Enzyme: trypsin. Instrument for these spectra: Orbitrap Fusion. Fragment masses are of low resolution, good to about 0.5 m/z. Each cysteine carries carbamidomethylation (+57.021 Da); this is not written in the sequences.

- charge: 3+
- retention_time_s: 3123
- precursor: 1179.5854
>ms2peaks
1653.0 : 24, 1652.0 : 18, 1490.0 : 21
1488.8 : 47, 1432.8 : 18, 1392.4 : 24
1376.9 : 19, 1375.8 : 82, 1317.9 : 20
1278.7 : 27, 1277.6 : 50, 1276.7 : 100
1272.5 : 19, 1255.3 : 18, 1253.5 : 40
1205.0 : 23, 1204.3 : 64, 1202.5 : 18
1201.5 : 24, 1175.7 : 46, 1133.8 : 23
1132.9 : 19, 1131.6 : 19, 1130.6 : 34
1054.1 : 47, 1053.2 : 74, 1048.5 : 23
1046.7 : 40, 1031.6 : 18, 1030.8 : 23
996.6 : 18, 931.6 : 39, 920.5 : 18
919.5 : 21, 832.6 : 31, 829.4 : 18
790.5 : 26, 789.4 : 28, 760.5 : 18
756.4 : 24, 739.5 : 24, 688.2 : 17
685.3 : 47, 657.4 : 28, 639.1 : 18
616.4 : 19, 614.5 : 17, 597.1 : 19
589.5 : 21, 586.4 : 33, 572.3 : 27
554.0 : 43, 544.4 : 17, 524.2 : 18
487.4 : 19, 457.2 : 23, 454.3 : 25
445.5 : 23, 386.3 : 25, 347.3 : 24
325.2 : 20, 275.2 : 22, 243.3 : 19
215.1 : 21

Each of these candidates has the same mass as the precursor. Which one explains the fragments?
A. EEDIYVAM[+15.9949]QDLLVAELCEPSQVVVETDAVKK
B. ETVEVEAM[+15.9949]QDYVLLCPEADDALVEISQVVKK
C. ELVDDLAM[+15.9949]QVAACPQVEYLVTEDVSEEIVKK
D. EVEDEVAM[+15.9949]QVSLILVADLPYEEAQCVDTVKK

Answer: C
Looking at matched b and y ions, we get 5 for A, 4 for B, 29 for C and 4 for D.

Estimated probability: 99%
Fragment assignments: 1276.7 y11 | 1375.8 y12 | 1053.2 y18++ | 1204.3 y21++ | 1277.6 y11 isotope | 685.3 b6 | 1488.8 y13 | 1175.7 y10 | 1046.7 y9 | 1253.5 y22++ | 931.6 y8 | 1130.6 b10 | 832.6 y7 | 657.4 a6 | 572.3 b5 | 1201.5 b11 | 756.4 b7 | 457.2 b4 | 275.2 y2 | 215.1 a2 | 1317.9 y23++ | 243.3 b2 | 1131.6 b10 isotope | 616.4 y5 | 487.4 y4 | 1272.5 b12 | 1376.9 y12 isotope | 1652.0 y14 | 1432.8 b13 | 639.1 y11++ | 1202.5 b11 isotope | 829.4 b15++